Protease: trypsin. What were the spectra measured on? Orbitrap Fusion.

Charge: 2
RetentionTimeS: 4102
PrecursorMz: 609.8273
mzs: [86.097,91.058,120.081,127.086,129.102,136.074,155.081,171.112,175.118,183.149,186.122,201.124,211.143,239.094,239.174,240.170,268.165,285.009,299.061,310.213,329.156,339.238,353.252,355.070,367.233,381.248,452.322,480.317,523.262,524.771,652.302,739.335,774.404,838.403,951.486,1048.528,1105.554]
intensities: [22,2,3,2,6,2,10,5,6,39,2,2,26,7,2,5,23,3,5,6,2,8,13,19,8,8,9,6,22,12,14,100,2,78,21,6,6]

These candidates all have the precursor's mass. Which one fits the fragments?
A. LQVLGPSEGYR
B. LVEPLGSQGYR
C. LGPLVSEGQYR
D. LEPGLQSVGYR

C
Matched fragment ions of the b and y series: 2 for A, 3 for B, 13 for C and 2 for D.

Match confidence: 0.99
Annotation: imm. L/I 86.097; internal-GP-CO 127.086; imm. Y 136.074; internal-GP 155.081; b_2 171.112; y_1 175.118; internal-PL-CO 183.149; internal-PL 211.143; a_3 240.170; b_3 268.165; internal-PLV 310.213; a_4 353.252; internal-GPLV 367.233; b_4 381.248; a_5 452.322; b_5 480.317; y_4 523.262; y_9 2+ 524.771; y_5 652.302; y_6 739.335; y_7 838.403; y_8 951.486; y_9 1048.528; y_10 1105.554